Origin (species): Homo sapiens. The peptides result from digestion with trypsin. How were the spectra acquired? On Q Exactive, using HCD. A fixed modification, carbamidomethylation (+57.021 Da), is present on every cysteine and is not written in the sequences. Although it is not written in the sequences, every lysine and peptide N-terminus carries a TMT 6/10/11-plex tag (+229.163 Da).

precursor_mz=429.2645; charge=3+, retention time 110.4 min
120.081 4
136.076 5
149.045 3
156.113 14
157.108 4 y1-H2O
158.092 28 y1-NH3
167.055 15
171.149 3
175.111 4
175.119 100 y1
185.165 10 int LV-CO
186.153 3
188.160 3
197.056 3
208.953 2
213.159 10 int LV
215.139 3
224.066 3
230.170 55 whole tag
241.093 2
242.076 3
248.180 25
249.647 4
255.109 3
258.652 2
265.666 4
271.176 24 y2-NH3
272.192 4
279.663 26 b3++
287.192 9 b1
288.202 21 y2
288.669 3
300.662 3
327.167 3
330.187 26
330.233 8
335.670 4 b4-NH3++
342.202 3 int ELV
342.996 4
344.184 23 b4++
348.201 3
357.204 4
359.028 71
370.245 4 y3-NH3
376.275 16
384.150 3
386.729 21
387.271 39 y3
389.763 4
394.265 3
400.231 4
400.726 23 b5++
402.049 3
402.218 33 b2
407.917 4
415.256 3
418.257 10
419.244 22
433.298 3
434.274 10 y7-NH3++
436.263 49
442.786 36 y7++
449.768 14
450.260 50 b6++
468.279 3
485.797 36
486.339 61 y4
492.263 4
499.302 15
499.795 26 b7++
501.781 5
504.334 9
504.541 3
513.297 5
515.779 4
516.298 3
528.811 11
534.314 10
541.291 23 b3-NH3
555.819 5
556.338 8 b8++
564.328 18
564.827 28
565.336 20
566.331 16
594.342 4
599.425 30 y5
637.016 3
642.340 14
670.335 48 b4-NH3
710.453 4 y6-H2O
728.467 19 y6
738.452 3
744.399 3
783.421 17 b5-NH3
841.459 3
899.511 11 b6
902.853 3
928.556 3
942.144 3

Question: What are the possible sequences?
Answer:
- GDRELVVLR	0.99

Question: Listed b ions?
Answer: b1, b2, b3, b4, b5, b6, b7 and b8.

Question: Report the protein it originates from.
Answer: Ankyrin-1 (ANK1, P16157), residues 1002 to 1010.